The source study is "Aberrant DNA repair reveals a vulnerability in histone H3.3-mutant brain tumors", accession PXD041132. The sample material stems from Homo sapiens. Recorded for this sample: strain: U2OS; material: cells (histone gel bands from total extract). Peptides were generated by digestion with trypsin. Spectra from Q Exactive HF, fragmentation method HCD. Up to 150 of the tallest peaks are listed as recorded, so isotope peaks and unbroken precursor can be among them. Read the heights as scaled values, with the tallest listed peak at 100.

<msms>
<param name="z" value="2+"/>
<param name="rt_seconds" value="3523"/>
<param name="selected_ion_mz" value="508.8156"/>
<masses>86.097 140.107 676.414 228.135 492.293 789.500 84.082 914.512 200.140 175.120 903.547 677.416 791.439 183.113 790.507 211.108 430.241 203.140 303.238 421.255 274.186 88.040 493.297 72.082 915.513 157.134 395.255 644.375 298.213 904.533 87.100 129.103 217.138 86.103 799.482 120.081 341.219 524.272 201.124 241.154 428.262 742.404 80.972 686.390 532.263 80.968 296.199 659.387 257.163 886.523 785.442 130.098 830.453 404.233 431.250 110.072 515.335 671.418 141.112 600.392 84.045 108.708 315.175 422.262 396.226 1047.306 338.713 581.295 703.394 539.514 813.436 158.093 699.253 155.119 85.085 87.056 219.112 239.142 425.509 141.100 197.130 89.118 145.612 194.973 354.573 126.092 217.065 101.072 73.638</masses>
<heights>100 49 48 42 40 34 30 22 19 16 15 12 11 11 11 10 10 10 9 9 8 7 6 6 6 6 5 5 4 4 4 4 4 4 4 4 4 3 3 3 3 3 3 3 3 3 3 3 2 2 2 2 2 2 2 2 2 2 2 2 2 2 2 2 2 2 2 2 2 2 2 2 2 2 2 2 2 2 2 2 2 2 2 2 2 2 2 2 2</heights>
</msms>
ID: LNIK[Propionyl]AFVR
Confidence in the match: 90%
Chemical formula: C48H81N13O11 | Calculated monoisotopic mass: 1015.6179 Da | Share of listed intensity explained: 59% | Bond coverage: 7 of 7 | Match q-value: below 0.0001 | Protein match: Galectin-8 (LGALS8, O00214) | Location: 234-241 | Organism: Homo sapiens | Observed mass: 1015.617 Da
Peak labels:
175.120	y1
274.186	y2
421.255	y3
492.293	y4
676.414	y5
338.713	y5^2
789.500	y6
395.255	y6^2
903.547	y7
228.135	b2
341.219	b3
158.093	y1-NH3
257.163	y2-NH3
404.233	y3-NH3
659.387	y5-NH3
886.523	y7-NH3
211.108	b2-NH3
200.140	a2
219.112	internal-AF
298.213	internal-IK[Propionyl]
72.082	imm(V)
86.097	imm(L/I)
87.056	imm(N)
120.081	imm(F)
87.100	imm(L/I) iso1
422.262	y3 iso1
493.297	y4 iso1
677.416	y5 iso1
790.507	y6 iso1